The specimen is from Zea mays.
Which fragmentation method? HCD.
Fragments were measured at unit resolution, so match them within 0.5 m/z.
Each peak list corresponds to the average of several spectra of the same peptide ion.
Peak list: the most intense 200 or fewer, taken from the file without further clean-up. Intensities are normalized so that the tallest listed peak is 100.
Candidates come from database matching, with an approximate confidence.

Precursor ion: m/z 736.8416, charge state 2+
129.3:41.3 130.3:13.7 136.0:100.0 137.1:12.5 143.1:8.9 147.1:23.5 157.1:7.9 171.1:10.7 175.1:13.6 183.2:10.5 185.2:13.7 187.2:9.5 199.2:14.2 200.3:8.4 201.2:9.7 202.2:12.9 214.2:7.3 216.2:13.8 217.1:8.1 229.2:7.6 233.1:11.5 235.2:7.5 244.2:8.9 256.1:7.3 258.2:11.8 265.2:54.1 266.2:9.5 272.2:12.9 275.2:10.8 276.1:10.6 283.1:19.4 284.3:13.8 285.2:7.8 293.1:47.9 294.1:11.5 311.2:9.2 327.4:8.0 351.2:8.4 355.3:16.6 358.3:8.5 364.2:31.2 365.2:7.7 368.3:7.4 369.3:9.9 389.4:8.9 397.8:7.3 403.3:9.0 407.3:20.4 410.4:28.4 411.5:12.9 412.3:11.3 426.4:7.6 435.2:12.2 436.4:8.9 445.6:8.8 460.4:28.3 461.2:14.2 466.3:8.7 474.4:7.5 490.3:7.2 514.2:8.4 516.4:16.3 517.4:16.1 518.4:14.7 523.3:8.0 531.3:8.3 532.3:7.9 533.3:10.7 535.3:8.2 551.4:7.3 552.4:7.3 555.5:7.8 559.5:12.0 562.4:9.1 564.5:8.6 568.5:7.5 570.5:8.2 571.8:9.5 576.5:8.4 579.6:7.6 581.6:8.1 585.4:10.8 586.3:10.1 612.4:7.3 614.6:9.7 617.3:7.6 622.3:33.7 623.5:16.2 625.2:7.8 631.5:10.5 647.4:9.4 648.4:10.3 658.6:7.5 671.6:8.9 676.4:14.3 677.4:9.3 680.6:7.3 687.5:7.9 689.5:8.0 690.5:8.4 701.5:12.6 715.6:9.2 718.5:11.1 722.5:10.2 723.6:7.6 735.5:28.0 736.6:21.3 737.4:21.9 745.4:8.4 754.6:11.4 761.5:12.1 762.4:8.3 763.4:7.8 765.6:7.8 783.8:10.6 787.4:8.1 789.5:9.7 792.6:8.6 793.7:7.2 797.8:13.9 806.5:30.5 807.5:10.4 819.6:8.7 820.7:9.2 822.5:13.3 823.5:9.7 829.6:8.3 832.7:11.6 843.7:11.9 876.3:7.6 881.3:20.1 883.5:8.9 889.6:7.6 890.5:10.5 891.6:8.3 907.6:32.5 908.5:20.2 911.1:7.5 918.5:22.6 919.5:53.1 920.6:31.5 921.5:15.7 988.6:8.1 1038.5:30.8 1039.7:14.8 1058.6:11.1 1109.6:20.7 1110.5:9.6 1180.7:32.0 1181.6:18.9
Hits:
1. YEAAMTALSQMEK (confidence 99%)
Modifications: none; Formula: C62H101N15O22S2; Theoretical neutral mass: 1471.6687 Da; Bond coverage: 10 of 12; Residues the ladder does not order: Y1-E2, M11-E12
Annotated peaks: 147.1 y1, 258.2 y2-H2O, 265.2 a2, 275.2 b2-H2O, 293.1 b2, 364.2 b3, 365.2 b3 isotope, 368.3 y6++, 407.3 y3, 435.2 b4, 535.3 y4, 555.5 y10++, 622.3 y5, 623.5 y5 isotope, 806.5 y7, 807.5 y7 isotope, 889.6 y8-H2O, 890.5 y8-NH3, 907.6 y8, 908.5 y8 isotope, 1038.5 y9, 1039.7 y9 isotope, 1109.6 y10, 1110.5 y10 isotope, 1180.7 y11, 1181.6 y11 isotope